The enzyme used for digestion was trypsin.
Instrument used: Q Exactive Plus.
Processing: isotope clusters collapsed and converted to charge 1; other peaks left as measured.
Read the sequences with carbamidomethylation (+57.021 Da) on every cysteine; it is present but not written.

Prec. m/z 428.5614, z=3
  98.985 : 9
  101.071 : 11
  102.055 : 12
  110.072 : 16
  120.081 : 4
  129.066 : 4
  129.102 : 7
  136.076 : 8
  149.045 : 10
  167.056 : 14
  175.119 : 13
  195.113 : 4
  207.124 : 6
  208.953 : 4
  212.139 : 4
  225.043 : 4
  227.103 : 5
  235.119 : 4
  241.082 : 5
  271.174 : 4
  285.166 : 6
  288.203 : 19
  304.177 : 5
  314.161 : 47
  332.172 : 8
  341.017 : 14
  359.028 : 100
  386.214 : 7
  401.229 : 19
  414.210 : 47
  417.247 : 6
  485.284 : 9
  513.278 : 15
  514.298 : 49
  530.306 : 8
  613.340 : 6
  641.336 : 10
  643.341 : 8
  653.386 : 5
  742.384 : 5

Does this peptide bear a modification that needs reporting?
No, none.

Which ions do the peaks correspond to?
101.07 → imm Q
102.06 → imm E
175.12 → y1
271.17 → y2-NH3
285.17 → b3
288.20 → y2
386.21 → a4
414.21 → b4
417.25 → y3
485.28 → a5
513.28 → b5
514.30 → y4
613.34 → a6
641.34 → b6
643.34 → y5

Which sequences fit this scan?
RAGEVQEPELR, confident, 99%

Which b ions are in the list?
b3, b4, b5 and b6.

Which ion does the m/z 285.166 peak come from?
m/z 285.166 is labelled b3, which refers to the first 3 residues (RAG), charge 1+.

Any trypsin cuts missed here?
1 missed: after R1.

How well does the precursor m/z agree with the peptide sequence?
The theoretical m/z is 428.5616, which gives an error of -0.5 ppm.